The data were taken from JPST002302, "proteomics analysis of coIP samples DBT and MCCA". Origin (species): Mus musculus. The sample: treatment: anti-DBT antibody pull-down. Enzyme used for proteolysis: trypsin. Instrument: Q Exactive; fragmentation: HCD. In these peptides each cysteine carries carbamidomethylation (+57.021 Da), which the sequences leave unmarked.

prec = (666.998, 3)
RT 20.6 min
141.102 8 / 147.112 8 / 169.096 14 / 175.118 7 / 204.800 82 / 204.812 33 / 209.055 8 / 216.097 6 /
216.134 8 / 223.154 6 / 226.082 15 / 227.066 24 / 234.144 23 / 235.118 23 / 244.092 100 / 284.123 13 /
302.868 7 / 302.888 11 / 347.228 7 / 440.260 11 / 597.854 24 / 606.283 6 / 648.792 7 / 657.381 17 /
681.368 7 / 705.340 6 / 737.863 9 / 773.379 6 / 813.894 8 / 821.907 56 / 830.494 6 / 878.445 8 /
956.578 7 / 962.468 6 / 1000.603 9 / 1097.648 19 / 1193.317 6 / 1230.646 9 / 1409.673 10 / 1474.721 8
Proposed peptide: DQLPADECNKLKE[-18.0106]EISK (confidence 40%); or DQLPADECNKLKEE[-18.0106]ISK (confidence 40%); or something unlisted (confidence 20%)
Same sequence; the site is what is uncertain.
Ion assignments (best match): {"b2": 244.092, "y14++": 821.907, "b2-NH3": 227.066, "y2": 234.144, "b2-H2O": 226.082, "internal PA": 169.096, "internal PAD": 284.123, "y12++": 737.863, "y10": 1230.646, "y2-H2O": 216.134, "y12": 1474.721, "y1": 147.112, "internal PA-CO": 141.102, "y15++": 878.445, "y3": 347.228, "y8": 956.578, "a2": 216.097, "y13++": 773.379}